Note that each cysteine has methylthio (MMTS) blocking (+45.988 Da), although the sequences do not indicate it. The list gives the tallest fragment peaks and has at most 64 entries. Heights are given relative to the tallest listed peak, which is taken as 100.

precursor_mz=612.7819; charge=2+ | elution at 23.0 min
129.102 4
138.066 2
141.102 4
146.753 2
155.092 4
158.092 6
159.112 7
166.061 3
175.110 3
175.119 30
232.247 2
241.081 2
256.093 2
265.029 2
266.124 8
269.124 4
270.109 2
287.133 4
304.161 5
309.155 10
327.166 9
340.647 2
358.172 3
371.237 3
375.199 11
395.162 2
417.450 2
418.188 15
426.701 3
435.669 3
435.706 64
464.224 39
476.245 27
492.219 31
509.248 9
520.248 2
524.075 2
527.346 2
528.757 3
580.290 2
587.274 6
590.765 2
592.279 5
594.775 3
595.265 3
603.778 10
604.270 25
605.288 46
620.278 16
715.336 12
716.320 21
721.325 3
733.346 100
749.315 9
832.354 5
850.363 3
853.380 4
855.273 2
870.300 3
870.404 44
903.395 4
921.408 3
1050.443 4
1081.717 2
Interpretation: [Gln->pyro-Glu]-QGSVHQETAER (prob. 99%)
Elemental formula: C49H77N17O20; Monoisotopic mass: 1223.5531 Da; Mass error: -3.1 ppm; Share of listed intensity explained: 83%; Backbone bonds with an ion: 9 of 10; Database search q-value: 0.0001; Organism: Marchantia polymorpha
Interpreted peaks: 175.119 [y_1], 304.161 [y_2], 375.199 [y_3], 476.245 [y_4], 605.288 [y_5], 733.346 [y_6], 870.404 [y_7], 435.706 [y_7++], 528.757 [y_9++], 256.093 [b_3], 492.219 [b_5], 620.278 [b_6], 749.315 [b_7], 850.363 [b_8], 921.408 [b_9], 1050.443 [b_10], 158.092 [y_1-NH3], 287.133 [y_2-NH3], 358.172 [y_3-NH3], 587.274 [y_5-H2O], 715.336 [y_6-H2O], 716.320 [y_6-NH3], 853.380 [y_7-NH3], 426.701 [y_7-H2O++], 520.248 [y_9-NH3++], 832.354 [b_8-H2O], 903.395 [b_9-H2O], 464.224 [a_5], 592.279 [a_6], 721.325 [a_7], 603.778 [p-H2O++], 604.270 [p-NH3++], 266.124 [HQ internal]

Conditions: Material from Marchantia polymorpha was analysed. Protein cleavage by trypsin. Spectra from Orbitrap Exploris 480, fragmentation method HCD.